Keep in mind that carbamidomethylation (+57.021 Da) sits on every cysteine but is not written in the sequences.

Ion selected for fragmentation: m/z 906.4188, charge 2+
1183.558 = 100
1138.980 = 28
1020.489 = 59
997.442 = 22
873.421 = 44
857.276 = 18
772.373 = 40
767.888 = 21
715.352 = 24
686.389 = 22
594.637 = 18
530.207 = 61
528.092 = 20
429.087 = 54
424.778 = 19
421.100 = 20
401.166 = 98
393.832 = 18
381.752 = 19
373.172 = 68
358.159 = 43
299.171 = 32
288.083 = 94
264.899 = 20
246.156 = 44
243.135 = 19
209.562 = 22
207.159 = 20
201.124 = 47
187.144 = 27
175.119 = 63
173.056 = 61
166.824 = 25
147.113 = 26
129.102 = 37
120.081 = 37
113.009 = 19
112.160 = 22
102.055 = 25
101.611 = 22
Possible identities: {"[+43.0058]-EDIEVYFTGPGWEAR": "high, 99%"}
Monoisotopic mass: 1810.8162 Da; Bond coverage: 11 of 14; Precursor neutral mass: 1810.823 Da; Order taken from the database: P10-E13
Annotation:
1183.558 = 100 = y10
1138.980 = 28 = none
1020.489 = 59 = y9
997.442 = 22 = none
873.421 = 44 = y8
857.276 = 18 = none
772.373 = 40 = y7
767.888 = 21 = none
715.352 = 24 = y6
686.389 = 22 = none
594.637 = 18 = none
530.207 = 61 = b4
528.092 = 20 = none
429.087 = 54 = none
424.778 = 19 = none
421.100 = 20 = none
401.166 = 98 = b3
393.832 = 18 = none
381.752 = 19 = none
373.172 = 68 = a3
358.159 = 43 = int. DIE
299.171 = 32 = none
288.083 = 94 = b2
264.899 = 20 = none
246.156 = 44 = y2
243.135 = 19 = int. IE
209.562 = 22 = none
207.159 = 20 = none
201.124 = 47 = none
187.144 = 27 = none
175.119 = 63 = y1
173.056 = 61 = b1
166.824 = 25 = none
147.113 = 26 = none
129.102 = 37 = none
120.081 = 37 = immonium F
113.009 = 19 = none
112.160 = 22 = none
102.055 = 25 = immonium E
101.611 = 22 = none

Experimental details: Source organism: Homo sapiens. The sample: clinical group: histologically normal; time: adult; material: CD4+ T cells; extract: basic reversed-phase peptide fractionation; method: basic reversed-phase fractionation, LTQ Orbitrap Velos; fraction: 05. The digestion used trypsin. Method used for fragmentation: HCD.